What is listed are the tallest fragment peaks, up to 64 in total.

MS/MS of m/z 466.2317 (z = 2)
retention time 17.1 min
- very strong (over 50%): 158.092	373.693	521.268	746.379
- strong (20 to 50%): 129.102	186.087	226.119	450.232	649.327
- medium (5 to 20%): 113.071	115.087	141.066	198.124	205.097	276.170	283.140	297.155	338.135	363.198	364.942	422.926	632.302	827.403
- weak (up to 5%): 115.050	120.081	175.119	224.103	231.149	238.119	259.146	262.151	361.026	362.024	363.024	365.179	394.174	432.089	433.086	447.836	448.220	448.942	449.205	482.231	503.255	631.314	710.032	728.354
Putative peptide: NAPQASTSR
How sure: very strong
Calculated monoisotopic mass: 930.4519 Da; Mass error: -3.3 ppm; Explained intensity: 78%; Cleavages seen: 7 of 8; From protein: KN motif and ankyrin repeat domain-containing protein 4 (KANK4, Q5T7N3); Location: 114-122; Stretches of unproven order: N1-A2
Identified fragments: a2 158.09, y1 175.12, b2 186.09, int(PQ-CO) 198.12, int(PQ) 226.12, y2 262.15, b3 283.14, int(APQ) 297.16, y3 363.20, y7-NH3^2 365.18, y7^2 373.69, b4-NH3 394.17, y4 450.23, b5 482.23, y5-H2O 503.26, y5 521.27, y6-H2O 631.31, y6-NH3 632.30, y6 649.33, y7 746.38

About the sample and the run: The material is from Homo sapiens. Fragmentation = HCD.